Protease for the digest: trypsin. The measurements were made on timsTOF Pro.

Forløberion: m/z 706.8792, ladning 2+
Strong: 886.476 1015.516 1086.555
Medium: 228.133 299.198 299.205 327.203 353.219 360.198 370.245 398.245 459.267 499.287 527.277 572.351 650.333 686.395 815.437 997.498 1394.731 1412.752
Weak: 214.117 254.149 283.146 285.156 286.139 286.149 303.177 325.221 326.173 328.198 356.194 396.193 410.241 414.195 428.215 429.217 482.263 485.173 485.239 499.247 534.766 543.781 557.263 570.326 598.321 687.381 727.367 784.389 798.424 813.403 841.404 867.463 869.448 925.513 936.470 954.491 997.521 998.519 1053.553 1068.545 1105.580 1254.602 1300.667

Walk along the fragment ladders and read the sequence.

Neutral precursor mass: 1411.744 Da, from m/z 706.8792 at charge 2+.

The y-ion series, read from the C-terminus, with a start of 19.018 (water plus a proton):
y ion 303.177: +284.159 = a gap that could be Q + R
y ion 360.198: +57.021 = G
y ion 459.267: +99.069 = V
y ion 572.351: +113.084 = L/I
y ion 686.395: +114.044 = N
y ion 815.437: +129.042 = E
y ion 886.476: +71.039 = A
y ion 1015.516: +129.040 = E
y ion 1086.555: +71.039 = A
Taking the last y ion from MH+ leaves 326.20 = an open gap

We read the b series from the N-terminus, starting from a proton (1.007):
b ion 228.133: +227.126 = a gap that could be A + R, or L/I + N, or Q + V
b ion 327.203: +99.070 = V
b ion 527.277: +200.074 = a gap that could be A + E
b ion 598.321: +71.044 = A
b ion 727.367: +129.046 = E
b ion 841.404: +114.037 = N
b ion 954.491: +113.087 = L/I
b ion 1053.553: +99.062 = V

That gives [gap 227.126]VAEAENLVG[gap 284.159]; these steps do not settle the rest. L is written for L/I.

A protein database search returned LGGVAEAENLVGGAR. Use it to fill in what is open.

LGG accounts for the 227.126 gap (calc. 227.127).
GAR accounts for the 284.159 gap (calc. 284.160).
Peptide mass: 1411.742 Da (calculated).

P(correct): 99%
Peak assignments: 303.177 y3 | 360.198 y4 | 459.267 y5 | 572.351 y6 | 686.395 y7 | 815.437 y8 | 886.476 y9 | 1015.516 y10 | 1086.555 y11 | 543.781 y11++ | 650.333 y14++ | 228.133 b3 | 327.203 b4 | 527.277 b6 | 598.321 b7 | 727.367 b8 | 841.404 b9 | 954.491 b10 | 1053.553 b11 | 286.149 y3-NH3 | 869.448 y9-NH3 | 997.498 y10-H2O | 1068.545 y11-H2O | 936.470 b10-H2O | 499.287 a6 | 570.326 a7 | 1412.752 parent | 214.117 int. GGV | 285.156 int. GGVA | 428.215 int. AENL